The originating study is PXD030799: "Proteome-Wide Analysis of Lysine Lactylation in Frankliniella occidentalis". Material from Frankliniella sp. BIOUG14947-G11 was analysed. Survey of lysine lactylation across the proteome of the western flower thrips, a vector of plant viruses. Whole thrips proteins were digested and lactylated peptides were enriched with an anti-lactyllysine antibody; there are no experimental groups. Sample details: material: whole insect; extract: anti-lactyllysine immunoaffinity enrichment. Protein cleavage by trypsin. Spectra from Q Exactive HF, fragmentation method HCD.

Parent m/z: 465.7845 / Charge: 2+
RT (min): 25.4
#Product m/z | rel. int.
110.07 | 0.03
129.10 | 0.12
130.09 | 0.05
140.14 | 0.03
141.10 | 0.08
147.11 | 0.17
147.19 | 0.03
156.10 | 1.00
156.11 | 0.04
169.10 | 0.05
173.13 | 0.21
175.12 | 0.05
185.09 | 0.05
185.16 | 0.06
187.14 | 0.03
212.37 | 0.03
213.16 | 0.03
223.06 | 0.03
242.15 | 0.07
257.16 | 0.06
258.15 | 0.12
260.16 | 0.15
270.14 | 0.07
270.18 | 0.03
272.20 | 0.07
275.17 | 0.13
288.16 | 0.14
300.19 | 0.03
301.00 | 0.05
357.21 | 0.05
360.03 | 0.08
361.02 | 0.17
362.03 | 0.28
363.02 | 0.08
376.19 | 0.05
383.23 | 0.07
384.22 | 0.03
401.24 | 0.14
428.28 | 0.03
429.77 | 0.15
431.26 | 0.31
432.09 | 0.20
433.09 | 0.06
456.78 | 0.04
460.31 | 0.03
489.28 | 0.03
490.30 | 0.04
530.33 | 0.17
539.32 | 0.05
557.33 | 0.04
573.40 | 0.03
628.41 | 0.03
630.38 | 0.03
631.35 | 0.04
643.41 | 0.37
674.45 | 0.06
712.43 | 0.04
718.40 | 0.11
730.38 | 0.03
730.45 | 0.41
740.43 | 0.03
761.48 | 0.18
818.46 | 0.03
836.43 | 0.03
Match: K[+72.0211]SLVGVQK (75%)
Identified fragments: 129.10 [y1-H2O]; 130.09 [y1-NH3]; 147.11 [y1]; 173.13 [a1]; 185.16 [int(LV-CO)]; 213.16 [int(LV)]; 257.16 [y2-H2O]; 258.15 [y2-NH3]; 260.16 [a2]; 270.14 [b2-H2O]; 270.18 [int(LVG)]; 275.17 [y2]; 288.16 [b2]; 300.19 [int(SLV)]; 357.21 [y3-NH3]; 383.23 [b3-H2O]; 384.22 [int(VGVQ)]; 401.24 [b3]; 431.26 [y4]; 456.78 [p-H2O 2+]; 530.33 [y5]; 539.32 [b5-H2O]; 557.33 [b5]; 643.41 [y6]; 712.43 [y7-H2O]; 730.45 [y7]